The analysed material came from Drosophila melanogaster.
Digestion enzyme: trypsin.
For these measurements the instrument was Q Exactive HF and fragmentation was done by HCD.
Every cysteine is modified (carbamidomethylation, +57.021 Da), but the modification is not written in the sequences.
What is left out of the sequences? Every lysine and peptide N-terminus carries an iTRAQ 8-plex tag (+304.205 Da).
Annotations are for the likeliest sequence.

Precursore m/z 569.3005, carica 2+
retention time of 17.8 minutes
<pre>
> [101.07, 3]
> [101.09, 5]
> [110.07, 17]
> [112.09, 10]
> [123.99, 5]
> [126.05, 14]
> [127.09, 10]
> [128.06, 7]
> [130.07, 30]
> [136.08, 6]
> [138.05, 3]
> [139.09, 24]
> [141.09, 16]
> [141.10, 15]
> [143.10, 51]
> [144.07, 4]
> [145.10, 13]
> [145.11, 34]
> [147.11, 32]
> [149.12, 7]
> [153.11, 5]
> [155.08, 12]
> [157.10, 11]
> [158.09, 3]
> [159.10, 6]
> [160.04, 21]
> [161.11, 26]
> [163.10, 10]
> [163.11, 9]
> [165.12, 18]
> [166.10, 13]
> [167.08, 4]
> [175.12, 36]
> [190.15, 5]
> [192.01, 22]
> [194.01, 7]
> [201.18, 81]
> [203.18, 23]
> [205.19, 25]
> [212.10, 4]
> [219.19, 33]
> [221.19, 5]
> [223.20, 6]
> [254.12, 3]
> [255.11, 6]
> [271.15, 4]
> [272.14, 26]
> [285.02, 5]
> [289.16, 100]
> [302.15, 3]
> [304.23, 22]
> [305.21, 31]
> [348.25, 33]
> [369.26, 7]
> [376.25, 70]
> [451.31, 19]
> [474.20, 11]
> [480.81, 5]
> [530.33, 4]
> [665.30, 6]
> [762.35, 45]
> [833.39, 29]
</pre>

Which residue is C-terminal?
Arginine [R].

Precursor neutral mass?
Evaluating 2 × (m/z − 1.00728) gives 1136.586 Da.

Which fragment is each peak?
175.12 → y1
289.16 → y2
665.30 → y6
762.35 → y7
376.25 → b1
530.33 → b3
158.09 → y1-NH3
271.15 → y2-H2O
272.14 → y2-NH3
348.25 → a1
302.15 → int(PGF)
474.20 → int(PGFGD)
112.09 → Imm-R-NH3

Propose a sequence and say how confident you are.
APGFGDNR, probability 0.95

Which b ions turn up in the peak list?
b1 and b3.

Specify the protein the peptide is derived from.
Heat shock protein 60A (Hsp60A, O02649), residues 298 to 305 (shared; other genes: 1).

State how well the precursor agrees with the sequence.
The calculated m/z equals 569.3013; accordingly, the error equals -1.5 ppm.